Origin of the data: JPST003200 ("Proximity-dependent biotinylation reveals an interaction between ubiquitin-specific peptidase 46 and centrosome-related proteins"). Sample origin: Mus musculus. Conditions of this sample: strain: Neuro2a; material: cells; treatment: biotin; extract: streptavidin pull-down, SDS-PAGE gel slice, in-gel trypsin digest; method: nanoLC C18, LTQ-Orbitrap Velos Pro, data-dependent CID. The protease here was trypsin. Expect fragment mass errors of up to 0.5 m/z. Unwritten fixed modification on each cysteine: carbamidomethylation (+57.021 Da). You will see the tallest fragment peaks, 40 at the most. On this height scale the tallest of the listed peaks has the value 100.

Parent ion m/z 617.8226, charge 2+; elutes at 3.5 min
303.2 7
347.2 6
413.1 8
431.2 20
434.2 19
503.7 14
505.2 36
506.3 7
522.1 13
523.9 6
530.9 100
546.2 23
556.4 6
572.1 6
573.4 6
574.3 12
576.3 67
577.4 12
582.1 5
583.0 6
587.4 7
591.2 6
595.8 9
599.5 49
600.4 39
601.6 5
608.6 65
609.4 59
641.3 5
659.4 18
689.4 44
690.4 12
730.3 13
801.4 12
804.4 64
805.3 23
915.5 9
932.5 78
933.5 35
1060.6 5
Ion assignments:
347.2: y3
434.2: y4
505.2: y5
576.3: y6
689.4: y7
804.4: y8
932.5: y9
574.3: y11^2+
303.2: b3
431.2: b4
546.2: b5
659.4: b6
730.3: b7
801.4: b8
915.5: y9-NH3
413.1: b4-H2O
641.3: b6-H2O
530.9: y10^2+ or b11^2+
608.6: precursor-H2O^2+
506.3: y5 iso1
577.4: y6 iso1
690.4: y7 iso1
805.3: y8 iso1
933.5: y9 iso1
Match: SSKQDLAASTAR
P(correct): 0.99
Modifications: none | Formula: C49H87N17O20 | Precursor mass error: -0.6 ppm | Backbone bonds with an ion: 8 of 11 | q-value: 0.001 | Neutral mass: 1233.631 Da | Residues the ladder does not order: S2-K3, T10-R12